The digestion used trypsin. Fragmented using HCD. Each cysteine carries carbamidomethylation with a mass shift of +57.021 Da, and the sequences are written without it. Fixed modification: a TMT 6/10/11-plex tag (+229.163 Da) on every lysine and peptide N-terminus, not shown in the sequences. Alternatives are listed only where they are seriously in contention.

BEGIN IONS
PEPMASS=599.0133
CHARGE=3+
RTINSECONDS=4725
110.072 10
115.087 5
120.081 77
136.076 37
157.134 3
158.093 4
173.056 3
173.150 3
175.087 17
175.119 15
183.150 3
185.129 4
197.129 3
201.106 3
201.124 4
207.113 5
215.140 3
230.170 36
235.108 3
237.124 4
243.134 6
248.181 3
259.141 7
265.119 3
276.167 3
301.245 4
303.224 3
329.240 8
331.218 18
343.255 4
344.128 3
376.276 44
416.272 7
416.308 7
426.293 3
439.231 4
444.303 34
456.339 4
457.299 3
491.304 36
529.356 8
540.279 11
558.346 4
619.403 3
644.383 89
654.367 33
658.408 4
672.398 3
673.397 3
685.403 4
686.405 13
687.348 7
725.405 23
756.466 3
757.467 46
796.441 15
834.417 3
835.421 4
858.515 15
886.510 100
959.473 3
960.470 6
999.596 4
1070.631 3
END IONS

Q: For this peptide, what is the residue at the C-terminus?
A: Lysine (K).

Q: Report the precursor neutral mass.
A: 1794.018 Da [(m/z − 1.00728) × 3].

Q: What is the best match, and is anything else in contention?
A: VSLDLEIAAYDK
Assignment confidence: confident
Lower-ranked matches: none in contention

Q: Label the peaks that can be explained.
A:
ion	m/z
immonium Y	136.076
int(IA-CO)	157.134
int(IA)	185.129
int(SL)	201.124
int(AY-CO)	207.113
int(LE-CO)	215.140
intact tag	230.170
int(AY)	235.108
int(LE)	243.134
a1	301.245
b1	329.240
y1	376.276
b2	416.272
y2	491.304
b3	529.356
b4	644.383
y3	654.367
y4	725.405
b5	757.467
y5	796.441
a6	858.515
b6	886.510
b7	999.596
b8	1070.631

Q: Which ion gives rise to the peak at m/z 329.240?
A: The ion b1 accounts for m/z 329.240: the first residue (V), charge 1+.

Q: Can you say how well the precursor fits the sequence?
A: Taking 599.0133 as the calculated m/z, the error equals 0.0 ppm.

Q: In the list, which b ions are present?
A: b1, b2, b3, b4, b5, b6, b7 and b8.

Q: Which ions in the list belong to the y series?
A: y1, y2, y3, y4 and y5.